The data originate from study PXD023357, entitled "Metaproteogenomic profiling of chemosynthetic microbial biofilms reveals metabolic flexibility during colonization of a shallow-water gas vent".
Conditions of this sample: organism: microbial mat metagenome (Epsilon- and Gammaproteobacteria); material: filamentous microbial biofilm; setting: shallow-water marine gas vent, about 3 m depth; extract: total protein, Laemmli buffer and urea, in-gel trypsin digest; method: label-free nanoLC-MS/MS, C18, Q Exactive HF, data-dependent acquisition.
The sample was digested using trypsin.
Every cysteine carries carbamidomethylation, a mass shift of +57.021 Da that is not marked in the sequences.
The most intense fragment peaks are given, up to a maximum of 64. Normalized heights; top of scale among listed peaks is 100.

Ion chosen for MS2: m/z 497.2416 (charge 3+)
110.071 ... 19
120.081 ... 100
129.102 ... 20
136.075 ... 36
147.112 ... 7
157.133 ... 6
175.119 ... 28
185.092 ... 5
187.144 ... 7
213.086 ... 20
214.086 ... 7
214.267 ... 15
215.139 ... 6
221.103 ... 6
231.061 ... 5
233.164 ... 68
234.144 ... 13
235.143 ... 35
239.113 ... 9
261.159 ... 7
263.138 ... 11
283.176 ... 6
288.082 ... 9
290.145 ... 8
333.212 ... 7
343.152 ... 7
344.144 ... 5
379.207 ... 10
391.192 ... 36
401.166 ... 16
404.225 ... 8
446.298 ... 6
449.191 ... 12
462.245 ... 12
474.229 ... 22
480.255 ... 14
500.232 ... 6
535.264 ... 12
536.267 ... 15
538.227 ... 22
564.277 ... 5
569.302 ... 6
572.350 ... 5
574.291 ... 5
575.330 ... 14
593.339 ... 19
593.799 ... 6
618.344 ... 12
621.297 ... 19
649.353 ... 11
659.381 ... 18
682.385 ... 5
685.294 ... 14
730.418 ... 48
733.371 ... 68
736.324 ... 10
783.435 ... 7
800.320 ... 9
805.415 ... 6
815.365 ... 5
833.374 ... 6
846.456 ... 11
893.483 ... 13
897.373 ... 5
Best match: LQHTLPDFM[+15.9949]TDR
Probability correct: 99%
Modified residues: oxidation on M9
Chemical formula: C64H100N18O21S
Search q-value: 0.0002
Explained peaks: 120.081 [immonium F]; 391.192 [y3]; 175.119 [y1]; 538.227 [y4]; 474.229 [y4-CH4SO]; 110.071 [immonium H]; 593.339 [b5]; 621.297 [y5-CH4SO]; 685.294 [y5]; 480.255 [b4]; 575.330 [b5-H2O]; 462.245 [b4-H2O]; 449.191 [y7^2]; 379.207 [b3]; 736.324 [y6-CH4SO]; 800.320 [y6]; 290.145 [y2]; 343.152 [y5^2]; 833.374 [y7-CH4SO]; 805.415 [b7]; 897.373 [y7]